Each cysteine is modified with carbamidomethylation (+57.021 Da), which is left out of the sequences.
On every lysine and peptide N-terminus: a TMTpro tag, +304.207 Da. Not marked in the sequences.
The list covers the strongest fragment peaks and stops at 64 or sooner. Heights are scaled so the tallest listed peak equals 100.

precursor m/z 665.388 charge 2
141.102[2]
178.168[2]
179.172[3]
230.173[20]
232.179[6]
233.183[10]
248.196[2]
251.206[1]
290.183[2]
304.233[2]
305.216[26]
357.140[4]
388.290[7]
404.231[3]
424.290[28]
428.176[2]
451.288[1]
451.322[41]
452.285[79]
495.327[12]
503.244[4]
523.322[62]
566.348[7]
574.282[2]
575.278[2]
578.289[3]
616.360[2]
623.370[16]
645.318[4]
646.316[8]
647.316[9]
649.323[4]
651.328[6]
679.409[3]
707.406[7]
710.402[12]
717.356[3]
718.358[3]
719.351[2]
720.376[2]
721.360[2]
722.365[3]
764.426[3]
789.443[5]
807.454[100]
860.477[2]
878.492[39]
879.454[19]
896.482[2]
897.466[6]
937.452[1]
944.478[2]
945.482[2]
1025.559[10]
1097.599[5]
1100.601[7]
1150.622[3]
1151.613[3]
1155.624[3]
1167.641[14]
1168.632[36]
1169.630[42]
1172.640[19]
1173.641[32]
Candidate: FAPSGDK
Confidence: 99%
Also possible: none
Modifications: only the fixed ones; Calculated mass: 1328.7585 Da; Cleavages seen: 6 of 6; Species: Homo sapiens; Neutral mass: 1328.761 Da; Residues the ladder does not order: none
Fragment annotation: 807.454 y5 | 452.285 b1 | 523.322 b2 | 451.322 y1 | 878.492 y6 | 424.290 a1 | 305.216 whole tag | 879.454 b6 | 623.370 y3 | 710.402 y4 | 495.327 a2 | 707.406 b4 | 566.348 y2 | 789.443 y5-H2O | 357.140 internal PSGD | 764.426 b5 | 404.231 y5²⁺ | 679.409 a4 | 860.477 y6-H2O

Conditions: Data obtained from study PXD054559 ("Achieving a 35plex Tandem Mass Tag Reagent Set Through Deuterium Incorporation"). The sample comes from Homo sapiens. Sample conditions: material: cells. The peptides result from digestion with trypsin. Fragmentation = HCD.